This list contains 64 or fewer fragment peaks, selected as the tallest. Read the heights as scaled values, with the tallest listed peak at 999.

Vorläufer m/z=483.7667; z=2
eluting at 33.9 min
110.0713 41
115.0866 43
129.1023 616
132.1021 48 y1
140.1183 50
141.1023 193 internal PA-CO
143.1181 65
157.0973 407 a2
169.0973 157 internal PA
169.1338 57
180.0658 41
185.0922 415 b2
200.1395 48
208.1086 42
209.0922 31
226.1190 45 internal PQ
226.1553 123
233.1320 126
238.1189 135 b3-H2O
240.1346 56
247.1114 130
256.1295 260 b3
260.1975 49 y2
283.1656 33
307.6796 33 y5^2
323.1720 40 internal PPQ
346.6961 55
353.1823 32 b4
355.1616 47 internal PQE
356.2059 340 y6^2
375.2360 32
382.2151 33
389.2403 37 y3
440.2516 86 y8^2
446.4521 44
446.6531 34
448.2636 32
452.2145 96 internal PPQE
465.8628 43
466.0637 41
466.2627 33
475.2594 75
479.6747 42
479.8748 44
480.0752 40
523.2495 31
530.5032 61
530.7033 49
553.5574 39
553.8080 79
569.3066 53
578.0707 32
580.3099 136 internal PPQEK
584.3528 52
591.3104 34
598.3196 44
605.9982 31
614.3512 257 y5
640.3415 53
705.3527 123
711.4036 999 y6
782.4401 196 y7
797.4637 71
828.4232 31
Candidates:
  SPAPPQEKL, 99%
Calculated monoisotopic mass: 965.5182 Da
Error: +0.7 ppm
Bonds covered: 7 of 8
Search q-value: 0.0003
Source protein: Nuclear receptor corepressor 1 (NCOR1, O75376)
Location: 1981-1989
Taxon: Homo sapiens
Precursor neutral mass: 965.519 Da
Order not shown by the fragments: P5-Q6

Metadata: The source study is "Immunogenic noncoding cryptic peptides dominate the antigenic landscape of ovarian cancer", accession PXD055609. Sampled organism(s): Homo sapiens. The sample: clinical group: metastatic ovarian cancer; extract: HLA class I immunopeptidome. Protease: none. The measurements used Orbitrap Eclipse as the mass spectrometer and HCD for fragmentation.